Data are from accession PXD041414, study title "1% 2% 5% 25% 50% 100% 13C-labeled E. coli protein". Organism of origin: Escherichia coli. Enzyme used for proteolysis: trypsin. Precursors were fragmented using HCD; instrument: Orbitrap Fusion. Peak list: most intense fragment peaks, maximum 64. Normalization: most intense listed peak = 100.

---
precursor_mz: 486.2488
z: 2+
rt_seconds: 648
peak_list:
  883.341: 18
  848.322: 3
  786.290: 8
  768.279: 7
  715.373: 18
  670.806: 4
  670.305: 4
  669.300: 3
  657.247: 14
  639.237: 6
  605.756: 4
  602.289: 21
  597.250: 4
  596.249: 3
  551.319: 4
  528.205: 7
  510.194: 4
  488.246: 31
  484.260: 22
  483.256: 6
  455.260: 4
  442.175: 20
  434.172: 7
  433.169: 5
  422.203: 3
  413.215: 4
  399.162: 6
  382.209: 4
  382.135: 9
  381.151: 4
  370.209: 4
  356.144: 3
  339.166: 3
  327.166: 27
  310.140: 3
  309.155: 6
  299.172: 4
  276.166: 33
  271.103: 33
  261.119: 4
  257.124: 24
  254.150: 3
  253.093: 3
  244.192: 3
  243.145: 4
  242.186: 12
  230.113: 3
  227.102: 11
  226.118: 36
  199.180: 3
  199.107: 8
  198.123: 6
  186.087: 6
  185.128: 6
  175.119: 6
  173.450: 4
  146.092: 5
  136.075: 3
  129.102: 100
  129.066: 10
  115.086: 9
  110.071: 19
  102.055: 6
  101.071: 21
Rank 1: AGQLNPDTR, 99%
Chemical formula: C39H66N14O15
Precursor error: -0.2 ppm
Intensity explained: 26%
Organism: Escherichia coli
Measured neutral mass: 970.483 Da
Peak identities:
* 101.07 = a2
* 129.07 = b2
* 175.12 = y1
* 257.12 = b3
* 276.17 = y2
* 299.17 = int GQL
* 370.21 = b4
* 413.22 = y7-H2O^2+
* 488.25 = y4
* 602.29 = y5
* 715.37 = y6